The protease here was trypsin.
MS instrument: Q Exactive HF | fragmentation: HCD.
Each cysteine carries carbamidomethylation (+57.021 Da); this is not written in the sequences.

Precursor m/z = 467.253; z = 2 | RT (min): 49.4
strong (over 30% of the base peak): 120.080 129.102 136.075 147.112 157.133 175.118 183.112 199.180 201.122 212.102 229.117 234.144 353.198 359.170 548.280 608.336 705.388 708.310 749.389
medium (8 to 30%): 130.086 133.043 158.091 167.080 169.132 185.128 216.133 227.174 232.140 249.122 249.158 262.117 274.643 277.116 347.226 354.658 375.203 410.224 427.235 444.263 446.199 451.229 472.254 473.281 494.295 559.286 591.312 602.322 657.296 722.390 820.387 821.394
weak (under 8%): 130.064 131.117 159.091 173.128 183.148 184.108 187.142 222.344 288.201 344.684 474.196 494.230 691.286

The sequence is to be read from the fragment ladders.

Precursor (2+) at m/z 467.253: neutral mass 932.491 Da.

y-ion series, C-terminus onward, starting at 19.018 (water plus a proton):
y1 147.112: +128.094 = K
y2 234.144: +87.032 = S
y3 347.226: +113.082 = L/I
y4 494.295: +147.069 = F
y5 608.336: +114.041 = N
y6 705.388: +97.052 = P
Subtracting the last y ion from MH+: 228.11 = tentatively D + L/I, or E + V, or M + P, order unknown

Sequence with mass gaps: {228.11}PNFLSK. Leu and Ile weigh the same, so both are written L.

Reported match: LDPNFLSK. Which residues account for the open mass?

Gap 228.11 -> LD (228.111)
Whole peptide: calculated 932.497 Da, measured 932.491.

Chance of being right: 0.99
Labelled peaks: [(120.080, "imm(F)"), (129.102, "y1-18"), (130.086, "y1-17"), (147.112, "y1"), (201.122, "a2"), (216.133, "y2-18"), (229.117, "b2"), (234.144, "y2"), (344.684, "y6-17(2+)"), (347.226, "y3"), (353.198, "y6(2+)"), (359.170, "int. PNF"), (375.203, "int. NFL"), (472.254, "int. PNFL"), (474.196, "int. DPNF"), (494.295, "y4"), (559.286, "int. PNFLS"), (591.312, "y5-17"), (608.336, "y5"), (705.388, "y6")]
Probable second peptide in the scan: LLCPFER (2+, m/z 467.74): y1 175.118, b2 227.174, y3 451.229, y4 548.280, y5 708.310, y6 821.394